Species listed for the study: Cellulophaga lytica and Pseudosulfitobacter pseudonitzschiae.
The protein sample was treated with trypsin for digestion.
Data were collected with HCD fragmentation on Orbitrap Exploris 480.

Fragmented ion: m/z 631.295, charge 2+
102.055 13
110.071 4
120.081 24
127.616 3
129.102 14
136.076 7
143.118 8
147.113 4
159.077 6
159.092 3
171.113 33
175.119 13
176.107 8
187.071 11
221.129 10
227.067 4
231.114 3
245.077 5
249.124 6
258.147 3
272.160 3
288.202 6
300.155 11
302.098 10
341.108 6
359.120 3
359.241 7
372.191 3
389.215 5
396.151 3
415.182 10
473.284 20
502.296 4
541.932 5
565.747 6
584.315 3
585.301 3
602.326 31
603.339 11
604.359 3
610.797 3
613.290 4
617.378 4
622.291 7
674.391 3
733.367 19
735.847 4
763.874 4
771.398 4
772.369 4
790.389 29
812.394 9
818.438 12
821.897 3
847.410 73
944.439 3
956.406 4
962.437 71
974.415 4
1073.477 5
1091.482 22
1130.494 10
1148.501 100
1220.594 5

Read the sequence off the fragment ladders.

The precursor, m/z 631.295 with charge state 2+, has neutral mass 1260.575 Da.

y series from the C-terminal end, starting value H2O + H+ (19.018):
y1 175.119: +156.101 = R
y2 288.202: +113.083 = L/I
y3 359.241: +71.039 = A
y4 473.284: +114.043 = N
y5 602.326: +129.042 = E
y6 733.367: +131.041 = M
y7 790.389: +57.022 = G
y8 847.410: +57.021 = G
y9 962.437: +115.027 = D
y10 1091.482: +129.045 = E
y11 1148.501: +57.019 = G
What remains between the final y ion and the whole peptide (MH+)? 113.08 = L/I

For the b series, read from the N-terminus and start from a proton (1.007):
b2 171.113: +170.106 = a gap that may be A + V, or G + L/I (this step gives no order)
b3 300.155: +129.042 = E
b4 415.182: +115.027 = D

It matches IGEDGGMENALR, which is 1260.577 Da by calculation. Telling L from I takes more than these masses.

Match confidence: almost certain, 99%
Labelled peaks:
m/z 102.055: imm(E)
m/z 143.118: a2
m/z 159.077: internal GE-CO
m/z 171.113: b2
m/z 175.119: y1
m/z 187.071: internal GE
m/z 227.067: internal ED-H2O
m/z 245.077: internal ED
m/z 272.160: a3
m/z 288.202: y2
m/z 300.155: b3
m/z 302.098: internal GED
m/z 359.120: internal GEDG
m/z 359.241: y3
m/z 415.182: b4
m/z 473.284: y4
m/z 565.747: y11-H2O^2+
m/z 584.315: y5-H2O
m/z 585.301: y5-NH3
m/z 602.326: y5
m/z 622.291: precursor-H2O^2+
m/z 733.367: y6
m/z 790.389: y7
m/z 847.410: y8
m/z 962.437: y9
m/z 1073.477: y10-H2O
m/z 1091.482: y10
m/z 1130.494: y11-H2O
m/z 1148.501: y11